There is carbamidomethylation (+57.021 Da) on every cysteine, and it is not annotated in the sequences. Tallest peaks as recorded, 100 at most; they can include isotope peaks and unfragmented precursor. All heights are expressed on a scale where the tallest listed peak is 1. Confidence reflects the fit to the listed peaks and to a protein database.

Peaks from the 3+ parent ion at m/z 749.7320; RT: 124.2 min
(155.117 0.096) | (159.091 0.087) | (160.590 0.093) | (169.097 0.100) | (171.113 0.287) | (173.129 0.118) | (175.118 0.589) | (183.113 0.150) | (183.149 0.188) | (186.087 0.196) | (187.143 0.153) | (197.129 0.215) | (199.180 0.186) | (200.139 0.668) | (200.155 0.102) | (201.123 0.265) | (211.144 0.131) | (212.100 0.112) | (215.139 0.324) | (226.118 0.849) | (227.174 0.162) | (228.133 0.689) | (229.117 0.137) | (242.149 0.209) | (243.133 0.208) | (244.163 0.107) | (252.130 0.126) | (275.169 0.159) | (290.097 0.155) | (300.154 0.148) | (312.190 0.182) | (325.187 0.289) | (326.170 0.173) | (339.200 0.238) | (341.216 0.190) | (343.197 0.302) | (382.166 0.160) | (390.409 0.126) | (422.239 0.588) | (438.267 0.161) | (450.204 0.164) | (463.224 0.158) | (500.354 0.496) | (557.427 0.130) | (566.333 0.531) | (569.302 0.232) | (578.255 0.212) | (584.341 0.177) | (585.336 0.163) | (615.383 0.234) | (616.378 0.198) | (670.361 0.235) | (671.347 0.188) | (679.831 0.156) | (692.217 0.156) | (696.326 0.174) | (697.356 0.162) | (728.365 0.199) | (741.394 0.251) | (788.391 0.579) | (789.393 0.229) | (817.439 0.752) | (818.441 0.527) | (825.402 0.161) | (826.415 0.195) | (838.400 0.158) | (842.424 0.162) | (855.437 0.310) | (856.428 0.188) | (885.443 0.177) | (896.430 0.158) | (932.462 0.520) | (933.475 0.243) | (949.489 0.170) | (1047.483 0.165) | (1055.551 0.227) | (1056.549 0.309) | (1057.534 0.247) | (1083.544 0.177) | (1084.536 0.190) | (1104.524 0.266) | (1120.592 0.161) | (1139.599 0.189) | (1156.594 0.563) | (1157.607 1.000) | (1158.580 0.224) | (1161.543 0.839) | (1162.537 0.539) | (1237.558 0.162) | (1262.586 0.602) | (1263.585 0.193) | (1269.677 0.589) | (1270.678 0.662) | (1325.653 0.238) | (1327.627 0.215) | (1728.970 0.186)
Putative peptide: QLTLQPQLGNADLNATFFGAK (very high, 99%)
Calculated monoisotopic mass: 2246.1695 Da
Mass error: +2.1 ppm
Intensity explained: 20%
Cleavages seen: 11 of 20
Source protein: CUL3 (MEDL_20679, A0A8S3RAM4)
Taxon: Mytilus edulis
Residues whose order the peaks leave open: Q1-L2, L4-Q5, P6-L8, G9-A11, D12-L13, G19-K21
Fragment matches:
| m/z | ion |
|---|---|
| 200.139 | y2-H2O |
| 422.239 | y4 |
| 566.333 | b5-H2O |
| 855.437 | y8 |
| 343.197 | b3 |
| 325.187 | b3-H2O |
| 201.123 | y2-NH3 |
| 741.394 | y7 |
| 1325.653 | y13 |
| 670.361 | y6 |
| 569.302 | y5 |
| 242.149 | b2 |
| 584.341 | b5 |
| 1083.544 | y10 |
| 326.170 | b3-NH3 |
| 438.267 | b4-H2O |
| 275.169 | y3 |
| 838.400 | y8-NH3 |

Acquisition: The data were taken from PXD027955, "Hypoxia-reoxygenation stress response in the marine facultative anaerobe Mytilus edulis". The biological material was derived from Mytilus edulis. The sample: material: digestive gland mitochondria; extract: phosphoprotein enrichment; treatment: hypoxia-reoxygenation (10 min anoxia, 15 min reoxygenation). Proteins were proteolysed with trypsin. Data acquired on Q Exactive.